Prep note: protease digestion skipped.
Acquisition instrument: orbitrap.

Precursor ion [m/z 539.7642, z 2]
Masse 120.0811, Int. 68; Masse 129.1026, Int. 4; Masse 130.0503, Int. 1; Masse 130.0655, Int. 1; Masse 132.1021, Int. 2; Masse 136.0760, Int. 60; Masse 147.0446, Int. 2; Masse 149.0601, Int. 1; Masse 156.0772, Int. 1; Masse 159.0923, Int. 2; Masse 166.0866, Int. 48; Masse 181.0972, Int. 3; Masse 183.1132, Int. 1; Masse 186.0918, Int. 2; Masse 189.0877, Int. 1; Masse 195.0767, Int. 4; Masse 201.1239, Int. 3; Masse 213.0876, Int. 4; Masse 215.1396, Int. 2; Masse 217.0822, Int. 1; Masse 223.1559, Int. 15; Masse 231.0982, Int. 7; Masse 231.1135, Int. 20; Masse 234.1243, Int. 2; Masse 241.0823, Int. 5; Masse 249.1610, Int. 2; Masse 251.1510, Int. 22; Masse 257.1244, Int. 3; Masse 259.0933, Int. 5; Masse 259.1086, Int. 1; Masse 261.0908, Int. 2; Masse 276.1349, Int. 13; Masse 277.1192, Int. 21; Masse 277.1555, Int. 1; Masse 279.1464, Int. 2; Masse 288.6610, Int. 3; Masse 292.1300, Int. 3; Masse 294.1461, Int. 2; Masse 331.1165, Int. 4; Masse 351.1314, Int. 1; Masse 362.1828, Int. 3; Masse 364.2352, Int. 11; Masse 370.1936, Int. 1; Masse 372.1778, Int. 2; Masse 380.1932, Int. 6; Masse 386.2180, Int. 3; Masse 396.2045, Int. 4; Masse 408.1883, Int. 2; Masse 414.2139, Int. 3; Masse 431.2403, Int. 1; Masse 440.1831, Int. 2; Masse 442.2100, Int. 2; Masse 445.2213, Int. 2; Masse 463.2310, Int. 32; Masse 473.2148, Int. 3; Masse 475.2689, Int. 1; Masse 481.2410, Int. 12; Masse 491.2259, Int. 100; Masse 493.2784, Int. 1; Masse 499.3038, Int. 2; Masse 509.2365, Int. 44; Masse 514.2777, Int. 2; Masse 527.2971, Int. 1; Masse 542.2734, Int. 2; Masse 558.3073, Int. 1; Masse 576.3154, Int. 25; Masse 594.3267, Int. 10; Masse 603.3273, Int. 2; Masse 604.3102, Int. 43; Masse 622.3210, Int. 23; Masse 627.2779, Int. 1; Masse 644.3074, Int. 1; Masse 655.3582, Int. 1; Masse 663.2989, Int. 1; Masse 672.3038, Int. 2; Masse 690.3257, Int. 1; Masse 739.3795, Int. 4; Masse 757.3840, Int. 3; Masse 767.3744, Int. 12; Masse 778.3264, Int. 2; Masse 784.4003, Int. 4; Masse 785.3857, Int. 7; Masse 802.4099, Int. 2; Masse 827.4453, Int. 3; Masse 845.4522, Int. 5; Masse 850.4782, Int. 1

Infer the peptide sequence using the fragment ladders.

For the precursor at m/z 539.7642 in charge state 2+, the neutral mass is 1077.514 Da.

Series: b; read from: N-terminus; start: a proton (1.007):
b2 259.0933: +258.0860 = tentatively E + E
b3 372.1778: +113.0845 = L/I
b4 509.2365: +137.0587 = H
b5 622.3210: +113.0845 = L/I
b6 785.3857: +163.0647 = Y
MH+ minus water minus the last b ion: 275.12 = tentatively F + Q, or K + M(+15.99), order unknown

So far the sequence reads [258.0860 Da]LHLY[275.12 Da], with masses in place of the unread parts. Mass does not tell L from I, so L stands for either.

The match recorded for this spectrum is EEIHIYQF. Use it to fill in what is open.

- EE: calculated 258.085, observed 258.0860
- QF: calculated 275.127, observed 275.12
Its calculated mass is 1077.513 Da, and the precursor gives 1077.514.

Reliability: 0.99
Interpreted peaks: {"166.0866": "y1+", "294.1461": "y2+", "259.0933": "b2+", "372.1778": "b3+", "509.2365": "b4+", "622.3210": "b5+", "785.3857": "b6+", "276.1349": "y2-H2O+", "277.1192": "y2-NH3+", "440.1831": "y3-NH3+", "690.3257": "y5-NH3+", "241.0823": "b2-H2O+", "491.2259": "b4-H2O+", "604.3102": "b5-H2O+", "767.3744": "b6-H2O+", "231.0982": "a2+", "481.2410": "a4+", "594.3267": "a5+", "223.1559": "int IH-CO", "249.1610": "int IY-CO", "251.1510": "int IH", "277.1555": "int IY", "292.1300": "int YQ", "362.1828": "int EIH-H2O", "364.2352": "int IHI", "380.1932": "int EIH", "414.2139": "int HIY", "493.2784": "int EIHI", "527.2971": "int IHIY", "542.2734": "int HIYQ", "120.0811": "immonium F", "136.0760": "immonium Y"}